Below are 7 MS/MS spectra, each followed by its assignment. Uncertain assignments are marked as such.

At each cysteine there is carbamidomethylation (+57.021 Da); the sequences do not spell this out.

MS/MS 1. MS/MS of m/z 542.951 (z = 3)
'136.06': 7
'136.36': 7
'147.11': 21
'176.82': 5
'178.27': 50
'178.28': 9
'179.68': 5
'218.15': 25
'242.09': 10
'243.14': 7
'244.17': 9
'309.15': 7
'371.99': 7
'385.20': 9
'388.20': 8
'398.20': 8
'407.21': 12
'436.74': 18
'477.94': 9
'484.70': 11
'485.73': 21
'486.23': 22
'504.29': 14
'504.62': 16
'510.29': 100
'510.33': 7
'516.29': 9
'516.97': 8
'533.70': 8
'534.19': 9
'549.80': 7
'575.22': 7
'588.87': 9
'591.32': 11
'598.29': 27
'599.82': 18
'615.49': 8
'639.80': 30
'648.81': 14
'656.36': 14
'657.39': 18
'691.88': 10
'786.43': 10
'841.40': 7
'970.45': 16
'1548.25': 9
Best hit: RRFS(ph)TIEPQTIAK [0.75]; alternatively RRFST(ph)IEPQTIAK [0.25]
The site of the modification is ambiguous.
Precursor neutral mass: 1625.831 Da
Interpreted peaks, assuming the first:
'136.06': 7 n/a
'136.36': 7 n/a
'147.11': 21 y1
'176.82': 5 n/a
'178.27': 50 n/a
'178.28': 9 n/a
'179.68': 5 n/a
'218.15': 25 y2
'242.09': 10 n/a
'243.14': 7 internal IE
'244.17': 9 n/a
'309.15': 7 n/a
'371.99': 7 n/a
'385.20': 9 n/a
'388.20': 8 n/a
'398.20': 8 n/a
'407.21': 12 n/a
'436.74': 18 b7-H3PO4++
'477.94': 9 n/a
'484.70': 11 n/a
'485.73': 21 b7++
'486.23': 22 b7++ isotope
'504.29': 14 n/a
'504.62': 16 n/a
'510.29': 100 precursor-H3PO4+++
'510.33': 7 n/a
'516.29': 9 n/a
'516.97': 8 n/a
'533.70': 8 n/a
'534.19': 9 n/a
'549.80': 7 n/a
'575.22': 7 n/a
'588.87': 9 n/a
'591.32': 11 n/a
'598.29': 27 b9++
'599.82': 18 b10-H3PO4++
'615.49': 8 n/a
'639.80': 30 b10-H2O++
'648.81': 14 b10++
'656.36': 14 b11-H3PO4++
'657.39': 18 y6
'691.88': 10 b12-H3PO4++
'786.43': 10 y7
'841.40': 7 b6
'970.45': 16 b7
'1548.25': 9 n/a

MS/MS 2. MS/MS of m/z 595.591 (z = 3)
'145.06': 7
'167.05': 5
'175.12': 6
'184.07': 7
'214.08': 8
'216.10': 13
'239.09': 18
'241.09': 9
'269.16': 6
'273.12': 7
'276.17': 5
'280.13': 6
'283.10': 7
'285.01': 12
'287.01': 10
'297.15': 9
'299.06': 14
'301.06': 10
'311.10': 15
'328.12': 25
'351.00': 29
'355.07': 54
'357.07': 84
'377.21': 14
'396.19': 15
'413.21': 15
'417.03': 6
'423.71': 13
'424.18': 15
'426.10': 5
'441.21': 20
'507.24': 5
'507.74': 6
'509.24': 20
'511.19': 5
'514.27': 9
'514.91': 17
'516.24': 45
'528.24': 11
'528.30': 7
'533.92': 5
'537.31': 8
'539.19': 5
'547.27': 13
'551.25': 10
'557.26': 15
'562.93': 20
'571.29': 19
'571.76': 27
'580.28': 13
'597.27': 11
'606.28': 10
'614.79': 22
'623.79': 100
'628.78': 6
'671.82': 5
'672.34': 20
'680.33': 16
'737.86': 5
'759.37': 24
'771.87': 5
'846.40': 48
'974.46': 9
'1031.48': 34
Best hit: SGS(ph)NISQGQSSTGHTTR [0.90]; alternatively S(ph)GSNISQGQSSTGHTTR [0.05]
The site of the modification is ambiguous.
Modified residues: phosphorylation on S3; Matched intensity: 55%; Precursor neutral mass: 1783.751 Da
Interpreted peaks, assuming the first:
'145.06': 7 b2
'167.05': 5 n/a
'175.12': 6 y1
'184.07': 7 n/a
'214.08': 8 b3-H3PO4
'216.10': 13 internal SQ
'239.09': 18 n/a
'241.09': 9 n/a
'269.16': 6 n/a
'273.12': 7 internal SQG
'276.17': 5 y2
'280.13': 6 n/a
'283.10': 7 n/a
'285.01': 12 n/a
'287.01': 10 n/a
'297.15': 9 n/a
'299.06': 14 n/a
'301.06': 10 n/a
'311.10': 15 n/a
'328.12': 25 b4-H3PO4
'351.00': 29 n/a
'355.07': 54 n/a
'357.07': 84 n/a
'377.21': 14 y3
'396.19': 15 n/a
'413.21': 15 n/a
'417.03': 6 n/a
'423.71': 13 y8++
'424.18': 15 n/a
'426.10': 5 b4
'441.21': 20 b5-H3PO4
'507.24': 5 y10-H2O++
'507.74': 6 y10-NH3++
'509.24': 20 n/a
'511.19': 5 a5
'514.27': 9 y4
'514.91': 17 n/a
'516.24': 45 y10++
'528.24': 11 b6-H3PO4
'528.30': 7 n/a
'533.92': 5 n/a
'537.31': 8 n/a
'539.19': 5 b5
'547.27': 13 n/a
'551.25': 10 n/a
'557.26': 15 n/a
'562.93': 20 precursor-H3PO4+++
'571.29': 19 y5
'571.76': 27 y11-NH3++
'580.28': 13 y11++
'597.27': 11 n/a
'606.28': 10 n/a
'614.79': 22 y12-H2O++
'623.79': 100 y12++
'628.78': 6 n/a
'671.82': 5 y13-NH3++
'672.34': 20 y6
'680.33': 16 y13++
'737.86': 5 n/a
'759.37': 24 y7
'771.87': 5 y15-H3PO4++
'846.40': 48 y8
'974.46': 9 y9
'1031.48': 34 y10

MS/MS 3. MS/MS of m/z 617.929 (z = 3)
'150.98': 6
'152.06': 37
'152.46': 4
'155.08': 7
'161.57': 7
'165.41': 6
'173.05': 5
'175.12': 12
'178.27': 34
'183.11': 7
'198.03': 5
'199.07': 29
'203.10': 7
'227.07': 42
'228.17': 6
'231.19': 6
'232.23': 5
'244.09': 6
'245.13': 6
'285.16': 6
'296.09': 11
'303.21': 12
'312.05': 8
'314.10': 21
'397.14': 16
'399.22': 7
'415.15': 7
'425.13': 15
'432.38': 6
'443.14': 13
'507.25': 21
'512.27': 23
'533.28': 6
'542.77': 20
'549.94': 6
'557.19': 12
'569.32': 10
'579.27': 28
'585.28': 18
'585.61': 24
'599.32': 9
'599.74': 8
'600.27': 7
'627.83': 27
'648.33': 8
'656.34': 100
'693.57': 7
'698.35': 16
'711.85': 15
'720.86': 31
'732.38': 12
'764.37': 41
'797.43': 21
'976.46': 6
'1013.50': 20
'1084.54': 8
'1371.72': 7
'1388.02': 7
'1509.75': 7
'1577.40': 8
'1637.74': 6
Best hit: (ac)-S(ph)DSEGGLASEVEHEKR [0.90]; alternatively (ac)-SDS(ph)EGGLASEVEHEKR [0.05]
The site of the modification is ambiguous.
Modified residues: acetylation on the N-terminus and phosphorylation on S1; Matched intensity: 57%; Precursor neutral mass: 1850.765 Da
Interpreted peaks, assuming the first:
'150.98': 6 n/a
'152.06': 37 n/a
'152.46': 4 n/a
'155.08': 7 n/a
'161.57': 7 n/a
'165.41': 6 n/a
'173.05': 5 n/a
'175.12': 12 y1
'178.27': 34 n/a
'183.11': 7 n/a
'198.03': 5 n/a
'199.07': 29 n/a
'203.10': 7 n/a
'227.07': 42 b2-H3PO4
'228.17': 6 n/a
'231.19': 6 n/a
'232.23': 5 n/a
'244.09': 6 internal EGG
'245.13': 6 n/a
'285.16': 6 y4++
'296.09': 11 n/a
'303.21': 12 y2
'312.05': 8 n/a
'314.10': 21 b3-H3PO4
'397.14': 16 n/a
'399.22': 7 y6++
'415.15': 7 n/a
'425.13': 15 n/a
'432.38': 6 n/a
'443.14': 13 b4-H3PO4
'507.25': 21 y8++
'512.27': 23 n/a
'533.28': 6 n/a
'542.77': 20 y9++
'549.94': 6 n/a
'557.19': 12 b6-H3PO4
'569.32': 10 y4
'579.27': 28 n/a
'585.28': 18 precursor-H3PO4+++
'585.61': 24 precursor-H3PO4+++ isotope
'599.32': 9 y10++
'599.74': 8 n/a
'600.27': 7 n/a
'627.83': 27 y11++
'648.33': 8 n/a
'656.34': 100 y12++
'693.57': 7 n/a
'698.35': 16 y5
'711.85': 15 y13-H2O++
'720.86': 31 y13++
'732.38': 12 n/a
'764.37': 41 y14++
'797.43': 21 y6
'976.46': 6 n/a
'1013.50': 20 y8
'1084.54': 8 y9
'1371.72': 7 n/a
'1388.02': 7 n/a
'1509.75': 7 n/a
'1577.40': 8 n/a
'1637.74': 6 n/a

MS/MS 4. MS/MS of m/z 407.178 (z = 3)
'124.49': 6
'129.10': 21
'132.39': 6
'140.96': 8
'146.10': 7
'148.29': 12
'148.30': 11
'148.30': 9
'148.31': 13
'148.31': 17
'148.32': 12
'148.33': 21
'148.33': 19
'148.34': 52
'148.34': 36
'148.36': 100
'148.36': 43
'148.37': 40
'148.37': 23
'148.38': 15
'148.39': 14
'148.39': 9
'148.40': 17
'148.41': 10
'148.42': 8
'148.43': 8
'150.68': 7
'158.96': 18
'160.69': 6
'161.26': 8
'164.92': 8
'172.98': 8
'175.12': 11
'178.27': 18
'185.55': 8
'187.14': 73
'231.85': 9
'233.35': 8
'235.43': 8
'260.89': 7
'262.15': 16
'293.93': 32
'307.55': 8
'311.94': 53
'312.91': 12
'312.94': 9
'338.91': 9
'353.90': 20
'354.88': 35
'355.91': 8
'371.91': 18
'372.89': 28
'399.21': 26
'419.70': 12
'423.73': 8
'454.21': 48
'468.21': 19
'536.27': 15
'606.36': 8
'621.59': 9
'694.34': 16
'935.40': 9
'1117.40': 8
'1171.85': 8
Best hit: TIS(ph)GSSAHHSR [0.90]
Modified residues: phosphorylation on S3; Matched intensity: 19%; Precursor neutral mass: 1218.512 Da
Interpreted peaks:
'124.49': 6 n/a
'129.10': 21 n/a
'132.39': 6 n/a
'140.96': 8 n/a
'146.10': 7 n/a
'148.29': 12 n/a
'148.30': 11 n/a
'148.30': 9 n/a
'148.31': 13 n/a
'148.31': 17 n/a
'148.32': 12 n/a
'148.33': 21 n/a
'148.33': 19 n/a
'148.34': 52 n/a
'148.34': 36 n/a
'148.36': 100 n/a
'148.36': 43 n/a
'148.37': 40 n/a
'148.37': 23 n/a
'148.38': 15 n/a
'148.39': 14 n/a
'148.39': 9 n/a
'148.40': 17 n/a
'148.41': 10 n/a
'148.42': 8 n/a
'148.43': 8 n/a
'150.68': 7 n/a
'158.96': 18 n/a
'160.69': 6 n/a
'161.26': 8 n/a
'164.92': 8 n/a
'172.98': 8 n/a
'175.12': 11 y1
'178.27': 18 n/a
'185.55': 8 n/a
'187.14': 73 a2
'231.85': 9 n/a
'233.35': 8 n/a
'235.43': 8 n/a
'260.89': 7 n/a
'262.15': 16 y2
'293.93': 32 n/a
'307.55': 8 n/a
'311.94': 53 n/a
'312.91': 12 n/a
'312.94': 9 n/a
'338.91': 9 n/a
'353.90': 20 n/a
'354.88': 35 n/a
'355.91': 8 n/a
'371.91': 18 n/a
'372.89': 28 n/a
'399.21': 26 y3
'419.70': 12 y8++
'423.73': 8 n/a
'454.21': 48 y9-H3PO4++
'468.21': 19 n/a
'536.27': 15 y4
'606.36': 8 n/a
'621.59': 9 n/a
'694.34': 16 y6
'935.40': 9 n/a
'1117.40': 8 n/a
'1171.85': 8 n/a

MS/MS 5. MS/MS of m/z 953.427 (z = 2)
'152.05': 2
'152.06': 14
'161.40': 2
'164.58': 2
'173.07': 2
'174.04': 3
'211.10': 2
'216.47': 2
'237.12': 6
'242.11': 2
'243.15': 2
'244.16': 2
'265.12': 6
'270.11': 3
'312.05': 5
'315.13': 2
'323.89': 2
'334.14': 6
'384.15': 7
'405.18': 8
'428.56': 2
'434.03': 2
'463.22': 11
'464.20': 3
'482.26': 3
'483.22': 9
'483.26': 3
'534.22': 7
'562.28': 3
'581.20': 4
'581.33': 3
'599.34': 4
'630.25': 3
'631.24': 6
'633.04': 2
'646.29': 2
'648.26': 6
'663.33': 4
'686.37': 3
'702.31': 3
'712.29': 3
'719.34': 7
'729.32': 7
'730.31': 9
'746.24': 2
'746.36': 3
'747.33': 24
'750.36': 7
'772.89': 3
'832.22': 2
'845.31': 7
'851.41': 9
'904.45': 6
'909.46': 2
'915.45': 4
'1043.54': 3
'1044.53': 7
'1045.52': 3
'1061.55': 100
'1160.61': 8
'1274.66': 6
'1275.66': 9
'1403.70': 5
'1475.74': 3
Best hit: TYS(ph)AENVPLTSTVSNDK [0.95]
Modified residues: phosphorylation on S3; Matched intensity: 63%; Precursor neutral mass: 1904.839 Da
Interpreted peaks:
'152.05': 2 n/a
'152.06': 14 n/a
'161.40': 2 n/a
'164.58': 2 n/a
'173.07': 2 n/a
'174.04': 3 n/a
'211.10': 2 n/a
'216.47': 2 n/a
'237.12': 6 a2
'242.11': 2 n/a
'243.15': 2 n/a
'244.16': 2 n/a
'265.12': 6 b2
'270.11': 3 n/a
'312.05': 5 n/a
'315.13': 2 internal AEN
'323.89': 2 n/a
'334.14': 6 b3-H3PO4
'384.15': 7 n/a
'405.18': 8 b4-H3PO4
'428.56': 2 n/a
'434.03': 2 n/a
'463.22': 11 y4
'464.20': 3 n/a
'482.26': 3 n/a
'483.22': 9 n/a
'483.26': 3 n/a
'534.22': 7 b5-H3PO4
'562.28': 3 y5
'581.20': 4 n/a
'581.33': 3 n/a
'599.34': 4 internal PLTSTV
'630.25': 3 n/a
'631.24': 6 n/a
'633.04': 2 n/a
'646.29': 2 n/a
'648.26': 6 b6-H3PO4
'663.33': 4 y6
'686.37': 3 n/a
'702.31': 3 n/a
'712.29': 3 n/a
'719.34': 7 n/a
'729.32': 7 n/a
'730.31': 9 n/a
'746.24': 2 b6
'746.36': 3 n/a
'747.33': 24 b7-H3PO4
'750.36': 7 y7
'772.89': 3 n/a
'832.22': 2 n/a
'845.31': 7 b7
'851.41': 9 y8
'904.45': 6 n/a
'909.46': 2 n/a
'915.45': 4 n/a
'1043.54': 3 y10-H2O
'1044.53': 7 y10-NH3
'1045.52': 3 y10-NH3 isotope
'1061.55': 100 y10
'1160.61': 8 y11
'1274.66': 6 y12
'1275.66': 9 y12 isotope
'1403.70': 5 y13
'1475.74': 3 n/a

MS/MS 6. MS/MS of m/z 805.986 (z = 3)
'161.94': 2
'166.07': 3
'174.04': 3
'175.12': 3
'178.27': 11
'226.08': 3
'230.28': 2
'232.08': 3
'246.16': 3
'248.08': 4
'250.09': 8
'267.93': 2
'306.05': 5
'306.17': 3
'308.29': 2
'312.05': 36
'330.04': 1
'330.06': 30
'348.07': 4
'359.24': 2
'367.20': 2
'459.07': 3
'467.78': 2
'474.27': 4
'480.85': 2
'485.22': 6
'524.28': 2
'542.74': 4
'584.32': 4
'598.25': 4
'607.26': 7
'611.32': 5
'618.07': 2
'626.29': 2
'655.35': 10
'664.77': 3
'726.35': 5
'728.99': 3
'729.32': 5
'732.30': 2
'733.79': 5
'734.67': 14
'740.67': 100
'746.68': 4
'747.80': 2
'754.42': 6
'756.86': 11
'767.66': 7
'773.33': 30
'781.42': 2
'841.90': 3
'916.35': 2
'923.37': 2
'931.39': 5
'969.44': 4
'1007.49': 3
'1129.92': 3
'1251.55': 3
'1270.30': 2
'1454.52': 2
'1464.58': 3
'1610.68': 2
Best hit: NRELAAVS(ph)S(ph)DEDNEDHDIAR [0.99]
Modified residues: phosphorylation on S8 and phosphorylation on S9; Matched intensity: 25%; Precursor neutral mass: 2414.936 Da
Interpreted peaks:
'161.94': 2 n/a
'166.07': 3 n/a
'174.04': 3 n/a
'175.12': 3 y1
'178.27': 11 n/a
'226.08': 3 n/a
'230.28': 2 n/a
'232.08': 3 n/a
'246.16': 3 y2
'248.08': 4 n/a
'250.09': 8 n/a
'267.93': 2 n/a
'306.05': 5 n/a
'306.17': 3 y5++
'308.29': 2 n/a
'312.05': 36 n/a
'330.04': 1 n/a
'330.06': 30 n/a
'348.07': 4 n/a
'359.24': 2 y3
'367.20': 2 n/a
'459.07': 3 n/a
'467.78': 2 n/a
'474.27': 4 y4
'480.85': 2 n/a
'485.22': 6 y8++
'524.28': 2 n/a
'542.74': 4 y9++
'584.32': 4 b5
'598.25': 4 y10-H2O++
'607.26': 7 y10++
'611.32': 5 y5
'618.07': 2 n/a
'626.29': 2 n/a
'655.35': 10 b6
'664.77': 3 y11++
'726.35': 5 y6
'728.99': 3 n/a
'729.32': 5 n/a
'732.30': 2 b13-H3PO4++
'733.79': 5 n/a
'734.67': 14 n/a
'740.67': 100 n/a
'746.68': 4 n/a
'747.80': 2 n/a
'754.42': 6 b7
'756.86': 11 n/a
'767.66': 7 n/a
'773.33': 30 precursor-H3PO4+++
'781.42': 2 n/a
'841.90': 3 n/a
'916.35': 2 n/a
'923.37': 2 n/a
'931.39': 5 n/a
'969.44': 4 y8
'1007.49': 3 n/a
'1129.92': 3 n/a
'1251.55': 3 n/a
'1270.30': 2 n/a
'1454.52': 2 n/a
'1464.58': 3 n/a
'1610.68': 2 n/a

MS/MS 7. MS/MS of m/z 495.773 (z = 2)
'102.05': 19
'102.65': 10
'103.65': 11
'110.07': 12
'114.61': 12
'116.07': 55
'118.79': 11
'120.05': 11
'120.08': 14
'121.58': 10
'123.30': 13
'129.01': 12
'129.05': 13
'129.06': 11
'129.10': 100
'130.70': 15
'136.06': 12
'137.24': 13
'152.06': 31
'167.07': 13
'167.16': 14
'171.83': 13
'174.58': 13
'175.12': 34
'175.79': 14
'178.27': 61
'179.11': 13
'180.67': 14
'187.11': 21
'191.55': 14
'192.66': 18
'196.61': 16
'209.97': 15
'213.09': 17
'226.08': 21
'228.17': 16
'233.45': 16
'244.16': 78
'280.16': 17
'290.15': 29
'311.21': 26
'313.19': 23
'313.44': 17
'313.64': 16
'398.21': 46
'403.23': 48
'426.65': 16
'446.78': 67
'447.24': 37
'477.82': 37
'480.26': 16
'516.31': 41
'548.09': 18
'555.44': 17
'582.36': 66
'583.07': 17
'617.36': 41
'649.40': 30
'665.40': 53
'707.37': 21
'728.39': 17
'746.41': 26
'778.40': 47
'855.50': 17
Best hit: no reliable match
Precursor neutral mass: 989.531 Da

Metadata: The study's record names Saccharomyces cerevisiae and Homo sapiens. Acquisition was done on Orbitrap Fusion Lumos.